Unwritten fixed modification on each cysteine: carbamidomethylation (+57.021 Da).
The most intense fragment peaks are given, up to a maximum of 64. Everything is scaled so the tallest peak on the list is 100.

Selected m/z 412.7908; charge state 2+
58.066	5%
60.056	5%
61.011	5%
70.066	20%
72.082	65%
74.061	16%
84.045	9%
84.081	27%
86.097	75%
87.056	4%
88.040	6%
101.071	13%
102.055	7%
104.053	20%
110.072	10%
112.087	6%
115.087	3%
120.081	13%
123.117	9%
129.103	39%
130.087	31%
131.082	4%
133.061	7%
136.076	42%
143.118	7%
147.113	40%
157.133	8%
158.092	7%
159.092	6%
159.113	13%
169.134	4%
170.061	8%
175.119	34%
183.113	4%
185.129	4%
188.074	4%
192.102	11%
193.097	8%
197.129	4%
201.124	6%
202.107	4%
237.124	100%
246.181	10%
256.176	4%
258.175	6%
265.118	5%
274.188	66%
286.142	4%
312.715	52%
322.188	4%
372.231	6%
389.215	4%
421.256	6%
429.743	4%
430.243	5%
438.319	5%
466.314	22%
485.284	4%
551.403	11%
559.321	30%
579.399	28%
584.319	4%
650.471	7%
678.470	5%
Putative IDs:
- RVPLLVK, probability 0.75
Measured neutral mass: 823.567 Da
Assigned peaks: {"70.066": "imm(P)", "72.082": "imm(V)", "84.081": "imm(K-NH3)", "86.097": "imm(L/I)", "112.087": "imm(R-NH3)", "129.103": "y1-H2O", "130.087": "y1-NH3", "147.113": "y1", "246.181": "y2", "256.176": "b2", "438.319": "a4", "466.314": "b4", "551.403": "a5", "579.399": "b5", "650.471": "a6", "678.470": "b6"}

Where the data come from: Sample species: Streptomyces peucetius subsp. caesius. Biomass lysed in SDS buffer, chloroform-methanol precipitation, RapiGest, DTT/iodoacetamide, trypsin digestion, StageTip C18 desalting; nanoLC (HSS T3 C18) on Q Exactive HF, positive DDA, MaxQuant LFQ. Enzymatic digestion was performed using trypsin. For these measurements the instrument was Q Exactive HF and fragmentation was done by HCD.